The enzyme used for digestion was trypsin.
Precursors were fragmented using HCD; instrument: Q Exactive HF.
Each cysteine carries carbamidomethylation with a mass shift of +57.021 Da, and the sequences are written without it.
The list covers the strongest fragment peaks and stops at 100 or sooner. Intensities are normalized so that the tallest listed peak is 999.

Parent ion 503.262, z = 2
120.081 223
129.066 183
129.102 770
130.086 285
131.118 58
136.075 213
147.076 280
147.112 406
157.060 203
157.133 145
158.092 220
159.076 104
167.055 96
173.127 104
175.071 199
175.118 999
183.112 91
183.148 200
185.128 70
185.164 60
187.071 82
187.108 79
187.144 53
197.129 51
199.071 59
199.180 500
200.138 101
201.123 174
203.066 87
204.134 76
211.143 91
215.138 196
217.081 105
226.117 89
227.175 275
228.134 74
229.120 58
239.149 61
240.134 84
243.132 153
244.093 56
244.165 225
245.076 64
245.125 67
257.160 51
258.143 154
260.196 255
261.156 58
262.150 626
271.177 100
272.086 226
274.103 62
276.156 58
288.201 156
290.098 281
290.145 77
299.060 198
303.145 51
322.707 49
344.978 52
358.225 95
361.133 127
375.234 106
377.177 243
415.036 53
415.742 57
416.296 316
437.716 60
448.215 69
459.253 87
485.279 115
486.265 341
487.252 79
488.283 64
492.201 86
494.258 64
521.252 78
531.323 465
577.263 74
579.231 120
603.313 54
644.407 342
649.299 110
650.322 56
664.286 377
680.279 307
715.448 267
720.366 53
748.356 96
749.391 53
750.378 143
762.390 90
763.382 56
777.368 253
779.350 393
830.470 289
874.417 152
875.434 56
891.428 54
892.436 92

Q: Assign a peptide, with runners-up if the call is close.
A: ILVTSN(+0.98)DSR, 0.99

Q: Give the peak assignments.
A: 175.118 (y(1)), 262.150 (y(2)), 377.177 (y(3)), 492.201 (y(4)), 579.231 (y(5)), 680.279 (y(6)), 779.350 (y(7)), 892.436 (y(8)), 227.175 (b(2)), 158.092 (y(1)-17), 245.125 (y(2)-17), 874.417 (y(8)-18), 437.716 (y(8)-18^2), 199.180 (a(2)), 494.258 (precursor-18^2)

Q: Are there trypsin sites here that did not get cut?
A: Missed cleavages: none.

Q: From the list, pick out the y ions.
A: y1, y2, y3, y4, y5, y6, y7 and y8.